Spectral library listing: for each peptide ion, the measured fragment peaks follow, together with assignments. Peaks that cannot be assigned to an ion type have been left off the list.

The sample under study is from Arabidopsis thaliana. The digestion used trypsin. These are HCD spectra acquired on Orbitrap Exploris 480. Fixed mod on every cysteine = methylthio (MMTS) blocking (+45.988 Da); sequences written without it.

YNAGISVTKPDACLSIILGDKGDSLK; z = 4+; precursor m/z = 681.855
#1 129.103 / 0.239 <y(1)-18>
#2 130.087 / 0.081 <y(1)-17>
#3 136.076 / 1.000 <immonium Y>
#4 147.113 / 0.151 <y(1)>
#5 186.088 / 0.065 <internal NA>
#6 201.124 / 0.050 <internal IS>
#7 230.151 / 0.098 <internal TK>
#8 243.110 / 0.047 <internal NAG>
#9 250.120 / 0.065 <a(2)>
#10 261.088 / 0.095 <b(2)-17>
#11 278.114 / 0.344 <b(2)>
#12 347.230 / 0.048 <y(3)>
#13 349.152 / 0.066 <b(3)>
#14 389.146 / 0.107 <b(4)-17>
#15 406.174 / 0.046 <b(4)>
#16 466.757 / 0.097 <y(9)^2+>
#17 519.282 / 0.059 <y(5)>
#18 523.300 / 0.058 <y(10)^2+>
#19 647.374 / 0.090 <y(6)>
#20 736.056 / 0.075 <b(21)^3+>
#21 816.436 / 0.068 <y(24)^3+>
#22 819.423 / 0.344 <y(8)>
#23 895.958 / 0.209 <y(17)^2+>
#24 932.508 / 0.308 <y(9)>
#25 960.006 / 0.049 <y(18)^2+>
#26 1010.532 / 0.043 <y(19)^2+>
#27 1045.593 / 0.192 <y(10)>
#28 1158.677 / 0.052 <y(11)>
#29 1245.709 / 0.093 <y(12)>
How sure: near certain, 99%

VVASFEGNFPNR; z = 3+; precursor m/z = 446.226
#1 120.081 / 1.000 <immonium F>
#2 171.150 / 0.302 <a(2)>
#3 175.119 / 0.266 <y(1)>
#4 193.612 / 0.090 <y(3)^2+>
#5 199.145 / 0.179 <b(2)>
#6 207.113 / 0.123 <internal SF-28>
#7 235.108 / 0.040 <internal SF>
#8 270.182 / 0.039 <b(3)>
#9 277.118 / 0.038 <internal FE>
#10 289.163 / 0.080 <y(2)>
#11 369.189 / 0.085 <y(3)-17>
#12 386.216 / 0.690 <y(3)>
#13 533.285 / 0.135 <y(4)>
#14 647.328 / 0.057 <y(5)>
#15 687.321 / 0.105 <y(6)-17>
#16 704.349 / 0.206 <y(6)>
#17 816.364 / 0.059 <y(7)-17>
#18 833.388 / 0.080 <y(7)>
How sure: near certain, 99%

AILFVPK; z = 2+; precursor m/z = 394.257
#1 120.081 / 0.031 <immonium F>
#2 129.103 / 0.080 <y(1)-18>
#3 130.087 / 0.020 <y(1)-17>
#4 147.113 / 0.090 <y(1)>
#5 157.134 / 0.881 <a(2)>
#6 185.129 / 0.210 <b(2)>
#7 197.130 / 0.014 <internal VP>
#8 199.181 / 0.026 <internal IL-28>
#9 226.156 / 0.119 <y(2)-18>
#10 227.176 / 0.018 <internal IL>
#11 233.166 / 0.099 <internal LF-28>
#12 244.167 / 1.000 <y(2)>
#13 261.161 / 0.214 <internal LF>
#14 298.213 / 0.020 <b(3)>
#15 302.197 / 0.013 <y(5)^2+>
#16 343.235 / 0.129 <y(3)>
#17 360.229 / 0.022 <internal LFV>
#18 374.244 / 0.014 <internal ILF>
#19 490.304 / 0.109 <y(4)>
#20 603.388 / 0.233 <y(5)>
#21 716.476 / 0.011 <y(6)>
How sure: near certain, 99%

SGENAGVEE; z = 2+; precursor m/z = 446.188
#1 130.050 / 0.505 <y(1)-18>
#2 145.061 / 0.079 <b(2)>
#3 148.061 / 1.000 <y(1)>
#4 259.093 / 0.733 <y(2)-18>
#5 274.104 / 0.105 <b(3)>
#6 277.104 / 0.100 <y(2)>
#7 388.148 / 0.080 <b(4)>
#8 459.184 / 0.143 <b(5)>
#9 498.197 / 0.109 <b(6)-18>
#10 499.179 / 0.223 <b(6)-17>
#11 516.206 / 0.128 <b(6)>
How sure: near certain, 99%

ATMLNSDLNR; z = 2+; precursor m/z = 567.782
#1 145.098 / 0.202 <a(2)>
#2 155.082 / 0.068 <b(2)-18>
#3 173.093 / 0.207 <b(2)>
#4 175.119 / 0.221 <y(1)>
#5 201.124 / 0.516 <internal DL-28>
#6 205.101 / 0.064 <internal TM-28>
#7 217.138 / 0.236 <internal ML-28>
#8 229.119 / 0.287 <internal DL>
#9 233.096 / 0.060 <internal TM>
#10 245.133 / 0.052 <internal ML>
#11 286.123 / 0.365 <b(3)-18>
#12 289.163 / 0.048 <y(2)>
#13 304.134 / 0.061 <b(3)>
#14 402.247 / 0.208 <y(3)>
#15 517.275 / 0.108 <y(4)>
#16 604.307 / 0.324 <y(5)>
#17 701.324 / 0.159 <y(6)-17>
#18 718.350 / 1.000 <y(6)>
#19 814.407 / 0.113 <y(7)-17>
#20 831.434 / 0.757 <y(7)>
#21 962.476 / 0.354 <y(8)>
How sure: near certain, 99%

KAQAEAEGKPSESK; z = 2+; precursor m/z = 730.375
#1 129.103 / 0.727 <y(1)-18>
#2 147.114 / 0.182 <y(1)>
#3 200.104 / 0.172 <internal AQ>
#4 200.140 / 0.219 <b(2)>
#5 234.146 / 0.334 <y(2)>
#6 310.188 / 0.350 <b(3)-18>
#7 328.199 / 0.240 <b(3)>
#8 528.281 / 0.189 <b(5)>
#9 529.264 / 0.130 <y(5)-18>
#10 547.274 / 1.000 <y(5)>
#11 599.315 / 0.189 <b(6)>
#12 621.805 / 0.241 <y(12)-18^2+>
#13 622.301 / 0.404 <y(12)-17^2+>
#14 630.812 / 0.395 <y(12)^2+>
#15 666.331 / 0.583 <y(13)^2+>
#16 675.371 / 0.144 <y(6)>
#17 721.371 / 0.540 <precursor-18^2+>
#18 721.870 / 0.660 <precursor-17^2+>
#19 728.358 / 0.299 <b(7)>
#20 732.393 / 0.505 <y(7)>
#21 785.387 / 0.175 <b(8)>
#22 861.435 / 0.448 <y(8)>
#23 913.483 / 0.482 <b(9)>
#24 932.479 / 0.588 <y(9)>
#25 1061.520 / 0.449 <y(10)>
#26 1132.550 / 0.649 <y(11)>
#27 1226.598 / 0.249 <b(12)>
#28 1260.615 / 0.249 <y(12)>
#29 1331.664 / 0.400 <y(13)>
How sure: near certain, 99%